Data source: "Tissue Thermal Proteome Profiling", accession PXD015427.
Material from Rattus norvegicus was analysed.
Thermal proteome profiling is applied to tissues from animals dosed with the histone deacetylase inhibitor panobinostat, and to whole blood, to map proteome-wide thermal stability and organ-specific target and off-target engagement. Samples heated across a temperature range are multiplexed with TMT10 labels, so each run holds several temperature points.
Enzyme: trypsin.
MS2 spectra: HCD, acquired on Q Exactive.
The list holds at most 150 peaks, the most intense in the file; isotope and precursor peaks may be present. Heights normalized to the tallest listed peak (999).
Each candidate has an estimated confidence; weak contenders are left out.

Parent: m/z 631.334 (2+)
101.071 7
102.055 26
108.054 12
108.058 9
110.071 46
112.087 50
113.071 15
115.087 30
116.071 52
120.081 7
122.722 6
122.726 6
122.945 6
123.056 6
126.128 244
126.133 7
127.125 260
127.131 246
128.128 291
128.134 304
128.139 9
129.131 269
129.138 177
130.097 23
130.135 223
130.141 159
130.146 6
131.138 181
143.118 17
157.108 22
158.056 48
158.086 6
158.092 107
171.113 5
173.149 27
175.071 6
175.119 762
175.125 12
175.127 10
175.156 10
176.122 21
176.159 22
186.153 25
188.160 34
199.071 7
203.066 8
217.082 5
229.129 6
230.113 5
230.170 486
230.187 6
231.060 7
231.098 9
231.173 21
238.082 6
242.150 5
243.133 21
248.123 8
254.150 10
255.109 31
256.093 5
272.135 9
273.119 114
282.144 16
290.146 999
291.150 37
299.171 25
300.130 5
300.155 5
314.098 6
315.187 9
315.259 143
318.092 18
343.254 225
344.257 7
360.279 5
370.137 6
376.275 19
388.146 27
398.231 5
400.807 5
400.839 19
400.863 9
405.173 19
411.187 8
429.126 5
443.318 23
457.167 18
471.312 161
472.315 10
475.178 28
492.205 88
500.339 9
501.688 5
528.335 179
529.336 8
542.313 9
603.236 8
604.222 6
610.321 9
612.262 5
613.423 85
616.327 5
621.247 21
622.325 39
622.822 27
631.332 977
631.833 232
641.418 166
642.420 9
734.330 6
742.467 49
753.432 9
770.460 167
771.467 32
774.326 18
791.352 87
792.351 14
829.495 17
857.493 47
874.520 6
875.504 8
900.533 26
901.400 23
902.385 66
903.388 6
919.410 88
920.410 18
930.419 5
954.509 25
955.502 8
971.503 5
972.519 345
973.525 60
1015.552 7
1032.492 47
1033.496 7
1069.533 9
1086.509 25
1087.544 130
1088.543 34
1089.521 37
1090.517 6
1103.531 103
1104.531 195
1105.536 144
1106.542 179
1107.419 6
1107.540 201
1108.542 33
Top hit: [TMT6plex]-LQGLESDDR - secure, 99%
Formula: C49[13C]4H89N14[15N]O20; Matched intensity: 84%; Source protein: Peroxiredoxin-4 (Prdx4, Q9Z0V5); Protein's organism: Rattus norvegicus; Peptide ends: one end was not made by the enzyme; Order taken from the database: none
Interpreted peaks:
- 101.071: immonium Q
- 102.055: immonium E
- 112.087: immonium R-NH3
- 126.128: reporter ion
- 126.133: reporter ion
- 127.125: reporter ion
- 127.131: reporter ion
- 128.128: reporter ion
- 128.134: reporter ion
- 128.139: reporter ion
- 129.131: reporter ion
- 129.138: reporter ion
- 130.135: reporter ion
- 130.141: reporter ion
- 130.146: reporter ion
- 131.138: reporter ion
- 143.118: GL-CO internal
- 157.108: y1-H2O
- 158.092: y1-NH3
- 171.113: GL internal
- 175.071: SD-CO internal
- 175.119: y1
- 199.071: ES-H2O internal
- 203.066: SD internal
- 217.082: ES internal
- 230.170: cleaved tag
- 231.060: DD internal
- 243.133: LE internal
- 272.135: y2-H2O
- 273.119: y2-NH3
- 282.144: GLE-H2O internal
- 290.146: y2
- 291.150: y2 13C
- 299.171: QGL internal
- 300.155: GLE internal
- 315.259: a1
- 318.092: SDD internal
- 343.254: b1
- 344.257: b1 13C
- 388.146: y3-NH3
- 405.173: y3
- 443.318: a2
- 471.312: b2
- 472.315: b2 13C
- 475.178: y4-NH3
- 492.205: y4
- 500.339: a3
- 528.335: b3
- 529.336: b3 13C
- 603.236: y5-H2O
- 604.222: y5-NH3
- 613.423: a4
- 621.247: y5
- 622.325: precursor-H2O++
- 622.822: precursor-H2O++ 13C
- 631.332: precursor++
- 631.833: precursor++ 13C
- 641.418: b4
- 642.420: b4 13C
- 734.330: y6
- 742.467: a5
- 753.432: b5-NH3
- 770.460: b5
- 771.467: b5 13C
- 774.326: y7-NH3
- 791.352: y7
- 792.351: y7 13C
- 829.495: a6
- 857.493: b6
- 901.400: y8-H2O
- 902.385: y8-NH3
- 903.388: y8-NH3 13C
- 919.410: y8
- 920.410: y8 13C
- 954.509: b7-H2O
- 972.519: b7
- 973.525: b7 13C
- 1069.533: b8-H2O
- 1087.544: b8
- 1088.543: b8 13C